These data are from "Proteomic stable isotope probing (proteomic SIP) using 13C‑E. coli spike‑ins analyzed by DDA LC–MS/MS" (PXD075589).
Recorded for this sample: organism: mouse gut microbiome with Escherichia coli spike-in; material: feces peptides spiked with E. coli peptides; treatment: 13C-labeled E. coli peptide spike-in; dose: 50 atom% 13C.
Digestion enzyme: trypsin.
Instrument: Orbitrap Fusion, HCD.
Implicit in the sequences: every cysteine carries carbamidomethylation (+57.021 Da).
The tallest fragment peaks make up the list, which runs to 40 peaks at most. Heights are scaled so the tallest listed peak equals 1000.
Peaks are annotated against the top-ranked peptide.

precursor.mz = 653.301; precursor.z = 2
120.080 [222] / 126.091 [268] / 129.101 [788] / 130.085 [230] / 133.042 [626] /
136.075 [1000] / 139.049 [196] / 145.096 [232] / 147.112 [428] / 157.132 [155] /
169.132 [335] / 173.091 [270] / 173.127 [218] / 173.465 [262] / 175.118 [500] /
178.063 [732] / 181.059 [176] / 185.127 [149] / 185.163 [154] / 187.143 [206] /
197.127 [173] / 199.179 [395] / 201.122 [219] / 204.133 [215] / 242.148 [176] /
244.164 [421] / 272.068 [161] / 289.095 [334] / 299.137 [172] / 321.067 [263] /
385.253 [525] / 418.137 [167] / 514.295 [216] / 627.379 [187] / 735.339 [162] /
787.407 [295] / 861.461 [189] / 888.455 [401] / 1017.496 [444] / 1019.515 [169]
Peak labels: 175.118 y_1 | 385.253 y_3 | 514.295 y_4 | 627.379 y_5 | 787.407 y_6 | 888.455 y_7 | 1017.496 y_8 | 289.095 b_2 | 418.137 b_3 | 272.068 b_2-NH3 | 133.042 a_1
Peptide: CQETCIEPIR (firm)
Modifications: only the fixed ones
Calculated monoisotopic mass: 1304.5853 Da
Cleavages seen: 7 of 9
Neutral mass: 1304.587 Da
Stretches of unproven order: C1-Q2, P8-I9